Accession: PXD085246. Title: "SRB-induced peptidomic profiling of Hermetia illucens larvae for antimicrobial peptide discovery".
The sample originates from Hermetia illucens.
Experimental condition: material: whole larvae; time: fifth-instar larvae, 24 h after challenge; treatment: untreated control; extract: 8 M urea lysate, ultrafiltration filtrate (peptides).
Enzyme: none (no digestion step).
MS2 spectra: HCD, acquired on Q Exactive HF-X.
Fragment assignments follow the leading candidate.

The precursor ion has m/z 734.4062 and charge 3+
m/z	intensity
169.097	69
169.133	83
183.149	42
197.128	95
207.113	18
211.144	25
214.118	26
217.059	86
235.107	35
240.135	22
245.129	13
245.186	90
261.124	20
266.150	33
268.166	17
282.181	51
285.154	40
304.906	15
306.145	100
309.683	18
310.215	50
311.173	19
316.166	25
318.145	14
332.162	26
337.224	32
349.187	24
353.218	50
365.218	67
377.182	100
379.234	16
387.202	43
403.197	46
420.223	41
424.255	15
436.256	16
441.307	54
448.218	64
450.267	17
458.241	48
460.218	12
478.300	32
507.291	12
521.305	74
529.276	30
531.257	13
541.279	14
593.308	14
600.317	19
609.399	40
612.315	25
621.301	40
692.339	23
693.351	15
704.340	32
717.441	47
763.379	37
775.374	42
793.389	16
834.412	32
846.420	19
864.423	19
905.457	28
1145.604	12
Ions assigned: 245.19 y2 +LL | 441.31 y4 +PV | 609.40 y6 +PA | 306.15 b3 +AAY | 377.18 b4 +A | 448.22 b5 +A | 692.34 b7 +PF | 763.38 b8 +A | 834.41 b9 +A | 905.46 b10 +A | 349.19 a4 | 420.22 a5 | 214.12 internal-AAA | 240.14 internal-AAP | 266.15 internal-PAP | 268.17 internal-APV | 282.18 internal-API | 310.22 internal-PVL | 311.17 internal-AAPA | 316.17 internal-APF | 353.22 internal-APIA | 365.22 internal-PAPV | 387.20 internal-AAPF | 403.20 internal-YAAP | 458.24 internal-PFAAA | 478.30 internal-PAPVL | 521.31 internal-PIAAPA | 621.30 internal-PFAAAY
Interpretation: AAYAAPFAAAYTAPIAAPAPVLL
Confidence in the match: highly likely, 90%
Elemental formula: C107H161N23O27; Monoisotopic mass: 2200.1932 Da; Bond coverage: 10 of 22; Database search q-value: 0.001; Neutral mass: 2200.197 Da